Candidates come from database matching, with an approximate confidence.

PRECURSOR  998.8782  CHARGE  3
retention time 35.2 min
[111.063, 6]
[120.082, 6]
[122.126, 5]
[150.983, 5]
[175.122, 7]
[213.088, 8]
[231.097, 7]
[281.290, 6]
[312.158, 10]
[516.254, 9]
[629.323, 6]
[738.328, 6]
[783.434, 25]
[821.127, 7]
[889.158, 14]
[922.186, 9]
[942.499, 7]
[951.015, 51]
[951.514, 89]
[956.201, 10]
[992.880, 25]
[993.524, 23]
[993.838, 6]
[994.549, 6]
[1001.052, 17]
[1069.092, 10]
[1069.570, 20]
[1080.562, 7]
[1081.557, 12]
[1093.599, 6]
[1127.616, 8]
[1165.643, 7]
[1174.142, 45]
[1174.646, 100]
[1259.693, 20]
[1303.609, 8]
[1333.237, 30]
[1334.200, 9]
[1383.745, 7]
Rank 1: ETVFGLPLHVPPLRGGKDFLGEQ[+0.9840]PYAR, 25%; else ETVFGLPLHVPPLR[+0.9840]GGKDFLGEQPYAR, 5%
These differ only in where the modification sits.
Observed mass: 2993.613 Da
Matched peaks for the first candidate:
120.08 → immonium F
175.12 → y1
213.09 → b2-H2O
231.10 → b2
312.16 → b3-H2O
516.25 → b5-H2O
629.32 → b6-H2O
889.16 → y24^3
922.19 → y25^3
942.50 → y17-H2O^2
951.51 → y17^2
992.88 → p-H2O^3
994.55 → b9
1001.05 → y18^2
1069.57 → y19^2
1081.56 → y9
1093.60 → b10
1165.64 → y21-H2O^2
1174.65 → y21^2
1259.69 → y23^2
1333.24 → y24^2

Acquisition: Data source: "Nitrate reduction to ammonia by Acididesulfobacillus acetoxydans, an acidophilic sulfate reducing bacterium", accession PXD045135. Taxonomy: Acididesulfobacillus acetoxydans. Digest: trypsin. Run on Orbitrap Exploris 480, fragmented with HCD.